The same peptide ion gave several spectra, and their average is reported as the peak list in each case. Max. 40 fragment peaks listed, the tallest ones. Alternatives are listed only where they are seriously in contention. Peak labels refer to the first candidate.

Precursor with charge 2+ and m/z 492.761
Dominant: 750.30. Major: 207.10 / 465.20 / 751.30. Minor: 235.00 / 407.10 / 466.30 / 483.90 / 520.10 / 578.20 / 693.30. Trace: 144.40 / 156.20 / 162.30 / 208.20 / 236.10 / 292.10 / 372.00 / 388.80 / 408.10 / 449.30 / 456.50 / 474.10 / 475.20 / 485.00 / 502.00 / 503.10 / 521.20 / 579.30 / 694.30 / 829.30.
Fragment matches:
465.20 y4
578.20 y5
693.30 y6
750.30 y7
449.30 y8^2
235.00 b2
292.10 b3
407.10 b4
520.10 b5
502.00 b5-H2O
207.10 a2
483.90 prec-H2O^2
408.10 b4 isotope
466.30 y4 isotope
503.10 b5-H2O isotope
521.20 b5 isotope
579.30 y5 isotope
694.30 y6 isotope
751.30 y7 isotope
Peptide call: SFGDIPLVH
Confidence: 99%
PTMs: none; Calculated monoisotopic mass: 983.5076 Da; Intensity explained: 94%; Source protein: PTS system galactitol-specific EIIB component (gatB, P37188); Residues whose order the peaks leave open: P6-H9

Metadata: The analysed material came from Escherichia coli. The fragments were produced by CID. The fragment scans are low resolution (about ±0.5 m/z).